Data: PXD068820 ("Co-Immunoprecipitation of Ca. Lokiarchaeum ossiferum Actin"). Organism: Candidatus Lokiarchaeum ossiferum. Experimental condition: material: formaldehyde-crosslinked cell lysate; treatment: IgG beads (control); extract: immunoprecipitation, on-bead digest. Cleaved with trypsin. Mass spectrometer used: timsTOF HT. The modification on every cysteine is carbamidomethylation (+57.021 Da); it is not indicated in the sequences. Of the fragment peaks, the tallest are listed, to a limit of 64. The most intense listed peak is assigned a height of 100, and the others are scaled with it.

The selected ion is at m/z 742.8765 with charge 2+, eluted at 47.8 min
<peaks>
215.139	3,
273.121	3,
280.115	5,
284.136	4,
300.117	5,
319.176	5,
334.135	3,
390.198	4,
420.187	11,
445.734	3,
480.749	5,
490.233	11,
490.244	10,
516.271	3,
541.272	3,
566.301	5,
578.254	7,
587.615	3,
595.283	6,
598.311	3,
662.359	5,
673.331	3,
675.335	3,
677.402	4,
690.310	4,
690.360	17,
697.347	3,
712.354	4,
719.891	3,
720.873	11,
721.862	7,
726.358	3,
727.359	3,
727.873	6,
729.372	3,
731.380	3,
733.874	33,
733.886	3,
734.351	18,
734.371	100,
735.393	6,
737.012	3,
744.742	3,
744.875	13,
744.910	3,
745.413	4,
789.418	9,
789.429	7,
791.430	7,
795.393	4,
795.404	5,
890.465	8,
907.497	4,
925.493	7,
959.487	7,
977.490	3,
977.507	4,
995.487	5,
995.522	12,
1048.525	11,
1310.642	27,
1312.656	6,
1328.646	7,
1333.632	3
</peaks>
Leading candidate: RGFESIVTSAFDR - 99%
Molecular formula: C65H101N19O21 | Theoretical neutral mass: 1483.7419 Da | Explained intensity: 56% | Bond coverage: 8 of 12 | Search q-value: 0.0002 | Taxon: Candidatus Lokiarchaeum | Measured neutral mass: 1483.738 Da | Order not shown by the fragments: G2-E4, S5-I6, A10-F11
Identified fragments: 595.28 = y5+ | 795.40 = y7+ | 995.52 = y9+ | 1328.65 = y12+ | 490.24 = b4+ | 690.36 = b6+ | 789.43 = b7+ | 890.47 = b8+ | 445.73 = b8++ | 977.51 = b9+ | 598.31 = b11++ | 1310.64 = b12+ | 273.12 = y2-NH3+ | 420.19 = y3-NH3+ | 578.25 = y5-NH3+ | 673.33 = b6-NH3+ | 959.49 = b9-H2O+ | 480.75 = b9-NH3++ | 516.27 = b10-NH3++ | 662.36 = a6+ | 733.87 = precursor-H2O++ | 734.37 = precursor-NH3++